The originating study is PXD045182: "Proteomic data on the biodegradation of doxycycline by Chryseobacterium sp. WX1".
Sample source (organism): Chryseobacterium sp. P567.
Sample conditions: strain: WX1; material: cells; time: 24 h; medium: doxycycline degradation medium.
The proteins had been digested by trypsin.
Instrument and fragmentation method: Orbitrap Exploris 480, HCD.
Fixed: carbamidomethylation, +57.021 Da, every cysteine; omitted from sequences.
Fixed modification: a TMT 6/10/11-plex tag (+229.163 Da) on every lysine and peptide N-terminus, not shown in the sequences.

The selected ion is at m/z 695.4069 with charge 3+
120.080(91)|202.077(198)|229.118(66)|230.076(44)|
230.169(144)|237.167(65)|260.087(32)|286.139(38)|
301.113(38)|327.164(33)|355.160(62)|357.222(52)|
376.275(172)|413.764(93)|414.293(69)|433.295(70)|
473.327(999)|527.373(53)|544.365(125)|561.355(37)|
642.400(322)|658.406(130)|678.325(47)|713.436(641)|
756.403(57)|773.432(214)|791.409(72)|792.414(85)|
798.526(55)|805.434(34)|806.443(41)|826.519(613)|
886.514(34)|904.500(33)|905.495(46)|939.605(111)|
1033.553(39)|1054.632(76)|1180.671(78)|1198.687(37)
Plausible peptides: {"AIIDAIIDGSIDNAPK": "high"}
Chemical formula: C87[13C]8H160N20[15N]2O29; Precursor error: +2.8 ppm; Matched intensity: 80%; Backbone bonds with an ion: 13 of 15; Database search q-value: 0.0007; Source protein: Phosphoenolpyruvate carboxykinase (ATP) (pckA, A0A1Z3W7W2); Measured neutral mass: 2083.199 Da
Matched peaks:
int(ID) 229.118
int(DN) 230.076
tag ion 230.169
y2^2+ 237.167
int(DGS) 260.087
int(IDG) 286.139
int(DNA) 301.113
y1 376.275
b2 414.293
y2 473.327
b3 527.373
y3 544.365
b4 642.400
y4 658.406
b5 713.436
y5-17 756.403
y5 773.432
a6 798.526
b6 826.519
y6 886.514
b7 939.605
b8 1054.632
b10-18 1180.671
b10 1198.687